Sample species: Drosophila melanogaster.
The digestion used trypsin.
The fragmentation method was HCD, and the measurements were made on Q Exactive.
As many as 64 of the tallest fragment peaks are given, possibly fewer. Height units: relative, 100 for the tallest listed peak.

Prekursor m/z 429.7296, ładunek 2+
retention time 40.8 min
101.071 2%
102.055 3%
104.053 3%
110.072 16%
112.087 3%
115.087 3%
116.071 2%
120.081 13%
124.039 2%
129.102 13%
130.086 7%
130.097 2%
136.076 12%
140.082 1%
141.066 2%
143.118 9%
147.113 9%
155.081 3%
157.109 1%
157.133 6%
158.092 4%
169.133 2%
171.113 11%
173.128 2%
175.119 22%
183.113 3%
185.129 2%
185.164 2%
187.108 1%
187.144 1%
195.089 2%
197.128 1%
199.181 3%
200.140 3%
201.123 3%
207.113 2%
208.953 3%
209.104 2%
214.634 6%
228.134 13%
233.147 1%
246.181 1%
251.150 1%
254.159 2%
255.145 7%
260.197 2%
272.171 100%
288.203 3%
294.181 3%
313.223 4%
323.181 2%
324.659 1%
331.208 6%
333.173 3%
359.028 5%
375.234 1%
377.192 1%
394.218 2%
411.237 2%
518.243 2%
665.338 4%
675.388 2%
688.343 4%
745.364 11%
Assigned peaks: [(104.053, "imm. M"), (112.087, "imm. R-NH3"), (143.118, "a2"), (157.109, "y1-H2O"), (158.092, "y1-NH3"), (171.113, "b2"), (175.119, "y1"), (200.140, "a3"), (228.134, "b3"), (254.159, "y2-H2O"), (255.145, "y2-NH3"), (272.171, "y2"), (518.243, "y4"), (688.343, "y6"), (745.364, "y7")]
Suggested sequence: LGGLMDPR
Probability: 0.99
Bond coverage: 6 of 7
Order taken from the database: M5-D6